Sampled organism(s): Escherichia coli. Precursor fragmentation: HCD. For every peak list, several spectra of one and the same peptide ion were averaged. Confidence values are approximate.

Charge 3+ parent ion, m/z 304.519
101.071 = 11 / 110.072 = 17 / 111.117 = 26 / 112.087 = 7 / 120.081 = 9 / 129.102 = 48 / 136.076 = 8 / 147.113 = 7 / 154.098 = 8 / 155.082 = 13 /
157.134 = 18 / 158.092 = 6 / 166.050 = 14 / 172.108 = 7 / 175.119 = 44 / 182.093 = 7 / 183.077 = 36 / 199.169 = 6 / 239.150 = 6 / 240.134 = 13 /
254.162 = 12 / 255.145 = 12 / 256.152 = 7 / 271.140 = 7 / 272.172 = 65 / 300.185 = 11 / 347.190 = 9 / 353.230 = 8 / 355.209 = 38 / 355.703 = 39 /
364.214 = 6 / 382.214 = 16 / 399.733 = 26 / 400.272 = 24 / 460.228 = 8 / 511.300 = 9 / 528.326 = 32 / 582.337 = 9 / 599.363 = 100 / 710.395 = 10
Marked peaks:
* 175.12 = y1 +R
* 272.17 = y2 +P
* 400.27 = y3 +K
* 528.33 = y4 +Q
* 599.36 = y5 +A
* 300.19 = y5(2+)
* 364.21 = y6(2+) +Q
* 399.73 = y7(2+) +A
* 158.09 = y1-NH3
* 254.16 = y2-H2O
* 255.15 = y2-NH3
* 511.30 = y4-NH3
* 256.15 = y4-NH3(2+)
* 582.34 = y5-NH3
* 710.40 = y6-NH3
* 355.70 = y6-NH3(2+)
* 157.13 = a2
* 271.14 = internal AQA
* 101.07 = immonium Q
* 112.09 = immonium R-NH3
Proposed peptides:
1. LAQAQKPR (firm, 99%)
Source protein: Carbonic anhydrase 2 (can, P61517); Position in protein: 29-36; Residues the ladder does not order: none